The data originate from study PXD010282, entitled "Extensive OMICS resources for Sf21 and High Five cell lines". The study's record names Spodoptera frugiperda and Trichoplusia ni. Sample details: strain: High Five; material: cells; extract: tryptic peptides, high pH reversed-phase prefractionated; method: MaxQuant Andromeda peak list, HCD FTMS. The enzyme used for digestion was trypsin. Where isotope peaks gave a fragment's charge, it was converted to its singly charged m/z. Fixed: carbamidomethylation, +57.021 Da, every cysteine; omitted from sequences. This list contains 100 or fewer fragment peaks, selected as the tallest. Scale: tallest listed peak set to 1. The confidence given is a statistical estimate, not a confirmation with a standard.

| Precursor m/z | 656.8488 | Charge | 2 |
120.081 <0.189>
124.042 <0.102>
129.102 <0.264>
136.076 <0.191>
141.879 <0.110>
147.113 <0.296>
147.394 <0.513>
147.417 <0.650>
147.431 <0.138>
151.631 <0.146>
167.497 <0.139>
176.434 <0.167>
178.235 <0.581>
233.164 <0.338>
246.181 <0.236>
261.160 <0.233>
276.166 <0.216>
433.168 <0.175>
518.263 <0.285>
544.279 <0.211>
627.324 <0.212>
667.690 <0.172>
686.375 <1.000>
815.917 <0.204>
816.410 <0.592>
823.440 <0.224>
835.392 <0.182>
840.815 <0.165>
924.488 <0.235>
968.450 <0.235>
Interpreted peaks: 147.113: y1, 246.181: y2, 686.375: y6, 823.440: y7, 924.488: y8, 261.160: b2, 627.324: b5, 968.450: b8, 129.102: y1-H2O, 518.263: y9-NH3^2+, 233.164: a2, 120.081: F immonium
Rank 1: FLQTHPEDVVK, very high
PTMs: none; Precursor error: +0.6 ppm; Share of listed intensity explained: 45%; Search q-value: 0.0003; Protein: Translin-associated factor X-interacting protein 1-like (LOC113505361, A0A7E5WU74)